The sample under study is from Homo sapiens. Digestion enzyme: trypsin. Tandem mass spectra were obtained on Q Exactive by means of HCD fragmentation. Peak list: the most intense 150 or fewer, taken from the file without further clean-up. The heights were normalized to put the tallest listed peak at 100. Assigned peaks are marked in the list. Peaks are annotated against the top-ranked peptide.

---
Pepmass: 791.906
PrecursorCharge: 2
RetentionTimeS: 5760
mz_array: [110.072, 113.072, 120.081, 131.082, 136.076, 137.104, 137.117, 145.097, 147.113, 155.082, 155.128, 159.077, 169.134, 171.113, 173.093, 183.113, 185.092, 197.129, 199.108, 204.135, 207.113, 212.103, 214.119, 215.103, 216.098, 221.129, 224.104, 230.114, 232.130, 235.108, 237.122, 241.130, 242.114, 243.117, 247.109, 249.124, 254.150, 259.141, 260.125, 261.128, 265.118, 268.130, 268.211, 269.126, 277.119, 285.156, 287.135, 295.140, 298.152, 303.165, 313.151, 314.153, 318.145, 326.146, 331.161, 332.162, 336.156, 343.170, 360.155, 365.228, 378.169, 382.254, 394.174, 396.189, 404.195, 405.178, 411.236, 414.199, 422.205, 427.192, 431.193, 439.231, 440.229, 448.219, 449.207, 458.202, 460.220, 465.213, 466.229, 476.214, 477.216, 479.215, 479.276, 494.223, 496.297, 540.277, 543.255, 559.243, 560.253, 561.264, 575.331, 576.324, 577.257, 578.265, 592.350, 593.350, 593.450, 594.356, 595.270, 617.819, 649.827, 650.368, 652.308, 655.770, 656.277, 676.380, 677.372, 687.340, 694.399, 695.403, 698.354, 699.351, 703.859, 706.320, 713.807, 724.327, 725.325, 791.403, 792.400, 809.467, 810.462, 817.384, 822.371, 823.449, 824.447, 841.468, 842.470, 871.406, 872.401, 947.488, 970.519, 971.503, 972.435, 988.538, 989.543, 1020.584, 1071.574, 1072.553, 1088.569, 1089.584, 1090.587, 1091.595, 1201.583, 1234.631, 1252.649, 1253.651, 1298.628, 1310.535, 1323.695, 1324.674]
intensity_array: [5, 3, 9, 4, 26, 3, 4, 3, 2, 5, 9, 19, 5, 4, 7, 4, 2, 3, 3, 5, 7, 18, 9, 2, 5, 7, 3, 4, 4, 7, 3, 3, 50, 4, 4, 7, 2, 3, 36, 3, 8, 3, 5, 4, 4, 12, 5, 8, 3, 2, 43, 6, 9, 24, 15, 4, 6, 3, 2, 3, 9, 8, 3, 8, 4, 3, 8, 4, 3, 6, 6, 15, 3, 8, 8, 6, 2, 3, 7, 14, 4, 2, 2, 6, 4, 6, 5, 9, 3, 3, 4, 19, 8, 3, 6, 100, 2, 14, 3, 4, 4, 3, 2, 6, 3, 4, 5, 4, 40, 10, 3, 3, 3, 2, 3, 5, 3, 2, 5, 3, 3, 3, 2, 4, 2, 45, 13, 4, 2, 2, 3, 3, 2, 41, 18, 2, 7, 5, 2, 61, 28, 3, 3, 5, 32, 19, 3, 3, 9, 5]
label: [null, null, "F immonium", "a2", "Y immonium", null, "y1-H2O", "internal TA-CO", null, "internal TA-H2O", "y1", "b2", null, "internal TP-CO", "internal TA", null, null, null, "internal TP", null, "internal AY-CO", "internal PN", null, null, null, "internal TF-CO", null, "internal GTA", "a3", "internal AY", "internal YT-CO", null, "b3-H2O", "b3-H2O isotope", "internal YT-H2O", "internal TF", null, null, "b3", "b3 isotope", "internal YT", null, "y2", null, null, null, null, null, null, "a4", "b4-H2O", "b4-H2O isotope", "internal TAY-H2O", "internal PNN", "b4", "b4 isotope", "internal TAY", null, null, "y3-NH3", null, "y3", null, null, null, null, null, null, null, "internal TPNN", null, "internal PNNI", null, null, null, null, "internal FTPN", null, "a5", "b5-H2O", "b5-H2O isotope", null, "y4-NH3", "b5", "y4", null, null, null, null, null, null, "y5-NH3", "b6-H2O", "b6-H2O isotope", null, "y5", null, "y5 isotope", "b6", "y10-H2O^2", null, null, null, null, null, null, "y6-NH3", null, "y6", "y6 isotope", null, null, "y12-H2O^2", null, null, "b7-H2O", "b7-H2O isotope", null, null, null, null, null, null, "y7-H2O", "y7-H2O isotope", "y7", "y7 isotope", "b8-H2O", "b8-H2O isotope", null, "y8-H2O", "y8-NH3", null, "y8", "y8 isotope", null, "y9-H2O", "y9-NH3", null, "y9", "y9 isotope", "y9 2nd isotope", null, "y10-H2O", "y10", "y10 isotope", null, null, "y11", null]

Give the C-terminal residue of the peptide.
Lysine [K].

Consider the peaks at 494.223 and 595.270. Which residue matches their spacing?
The distance between the peaks is 101.047, which fits the residue mass of threonine (T), 101.048.

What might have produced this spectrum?
TGTAYTFFTPNNIK[Label:13C(6)15N(2)]
Reliability: secure, 99%

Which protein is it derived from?
Probable ATP-dependent RNA helicase DDX5 (DDX5, P17844), residues 438 to 451.

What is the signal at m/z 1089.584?
The identity of the m/z 1089.584 peak is y9: the last 9 residues (TFFTPNNIK), charge 1+.

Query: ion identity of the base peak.
m/z 593.350 is identified as y5, representing the last 5 residues (PNNIK), charge 1+.